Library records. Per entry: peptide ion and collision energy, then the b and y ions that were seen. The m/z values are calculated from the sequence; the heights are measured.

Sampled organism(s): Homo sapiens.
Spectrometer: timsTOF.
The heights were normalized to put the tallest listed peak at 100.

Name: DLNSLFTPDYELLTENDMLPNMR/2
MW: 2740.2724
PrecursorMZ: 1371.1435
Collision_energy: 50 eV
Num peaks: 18
306.159 55 y2
343.161 64 b3
430.193 46 b4
517.255 100 y4
543.277 56 b5
630.339 37 y5
690.346 22 b6
761.380 24 y6
791.393 75 b7
876.407 27 y7
888.446 46 b8
990.450 28 y8
1119.492 22 y9
1166.536 37 b10
1220.540 23 y10
1295.579 17 b11
1408.663 51 b12
1521.747 21 b13

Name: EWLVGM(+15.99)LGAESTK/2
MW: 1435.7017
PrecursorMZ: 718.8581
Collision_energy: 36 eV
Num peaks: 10
316.129 58 b2
429.213 100 b3
464.235 57 y4
592.294 42 y6
705.378 40 y7
845.423 99 b7
852.413 47 y8
909.435 56 y9
1008.503 44 y10
1121.587 24 y11

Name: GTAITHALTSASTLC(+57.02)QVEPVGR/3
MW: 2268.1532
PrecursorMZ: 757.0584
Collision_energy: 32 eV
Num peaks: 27
232.140 42 y2
331.209 28 y3
428.262 51 y4
472.735 84 y8^2
512.775 45 b11^2
529.277 35 y9^2
557.304 48 y5
581.304 19 b6
652.341 49 b7
656.373 44 y6
663.357 68 b14^2
743.372 74 b15^2
752.875 56 y14^2
765.425 70 b8
784.431 21 y7
807.401 52 b16^2
856.935 100 b17^2
913.465 54 y17^2
921.457 54 b18^2
944.462 48 y8
953.505 33 b10
1024.542 18 b11
1057.546 27 y9
1111.574 31 b12
1212.622 31 b13
1325.706 16 b14
1485.737 29 b15

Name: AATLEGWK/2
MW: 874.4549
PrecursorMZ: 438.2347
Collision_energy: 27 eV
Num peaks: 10
244.129 53 b3
333.192 20 y2
357.213 24 b4
390.214 33 y3
486.256 37 b5
519.256 83 y4
632.340 100 y5
729.357 59 b7
733.388 37 y6
804.425 85 y7

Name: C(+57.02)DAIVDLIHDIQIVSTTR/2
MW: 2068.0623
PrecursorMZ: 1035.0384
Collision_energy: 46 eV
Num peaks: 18
347.102 72 b3
460.186 51 b4
464.246 48 y4
559.254 81 b5
674.281 53 b6
676.399 80 y6
787.365 100 b7
804.457 85 y7
900.450 91 b8
917.541 76 y8
1032.568 48 y9
1037.508 36 b9
1152.535 43 b10
1169.627 45 y10
1282.711 93 y11
1393.678 59 b12
1506.762 80 b13
1510.822 46 y13